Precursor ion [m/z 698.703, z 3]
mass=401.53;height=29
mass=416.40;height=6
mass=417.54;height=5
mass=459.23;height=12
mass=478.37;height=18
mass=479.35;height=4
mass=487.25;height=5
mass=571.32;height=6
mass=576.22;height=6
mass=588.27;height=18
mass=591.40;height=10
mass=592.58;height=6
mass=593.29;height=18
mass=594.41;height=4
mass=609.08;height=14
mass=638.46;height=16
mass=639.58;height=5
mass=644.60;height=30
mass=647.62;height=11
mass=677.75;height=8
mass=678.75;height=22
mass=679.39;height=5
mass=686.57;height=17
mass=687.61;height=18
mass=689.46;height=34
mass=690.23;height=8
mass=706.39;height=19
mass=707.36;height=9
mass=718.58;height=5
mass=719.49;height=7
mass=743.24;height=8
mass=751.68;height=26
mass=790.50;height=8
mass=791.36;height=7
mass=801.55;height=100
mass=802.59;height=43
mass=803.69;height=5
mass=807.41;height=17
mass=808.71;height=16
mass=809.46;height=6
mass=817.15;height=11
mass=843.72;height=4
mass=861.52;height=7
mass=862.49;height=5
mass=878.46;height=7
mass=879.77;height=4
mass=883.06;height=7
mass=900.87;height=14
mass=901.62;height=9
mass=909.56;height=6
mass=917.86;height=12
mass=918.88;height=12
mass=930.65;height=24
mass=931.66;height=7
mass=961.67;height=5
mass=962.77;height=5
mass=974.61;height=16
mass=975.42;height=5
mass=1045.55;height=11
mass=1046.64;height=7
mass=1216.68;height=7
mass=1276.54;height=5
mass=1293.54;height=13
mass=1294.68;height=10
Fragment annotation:
m/z 801.55: y7
m/z 802.59: y7 iso1
m/z 644.60: y12(2+)
m/z 401.53: y7(2+)
m/z 751.68: y14(2+)
m/z 930.65: y8
m/z 706.39: b6
m/z 593.29: b5
m/z 478.37: y4
m/z 807.41: b7
m/z 638.46: b12-H2O(2+)
m/z 974.61: b18(2+)
m/z 609.08: y11(2+)
m/z 1293.54: b12
m/z 459.23: b9-H2O(2+)
m/z 917.86: b17(2+)
m/z 817.15: y15(2+)
m/z 1045.55: y9
m/z 647.62: b12(2+)
m/z 591.40: y5
m/z 1294.68: b12 iso1
m/z 707.36: b6 iso1
m/z 790.50: b7-NH3
m/z 861.52: b8-NH3
m/z 1216.68: y11
m/z 878.46: b8
m/z 931.66: y8 iso1
m/z 1046.64: y9 iso1
m/z 576.22: b5-NH3
m/z 571.32: y10-H2O(2+)
m/z 862.49: b8-NH3 iso1
m/z 1276.54: b12-NH3
m/z 594.41: b5 iso1
m/z 479.35: y4 iso1
Suggested sequence: YLANMLTAGNDEPIIFALK
Estimated probability: 0.99
Mods: none
Formula: C96H152N22O28S
Explained intensity: 66%
Bonds covered: 12 of 18
Precursor neutral mass: 2093.087 Da
Residues whose order the peaks leave open: Y1-N4, G9-N10, P13-I14, F16-A17

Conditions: Species in the dataset: Bathymodiolus thermophilus and Bathymodiolus azoricus. Enzyme: trypsin. Fragment tolerance: 0.5 m/z.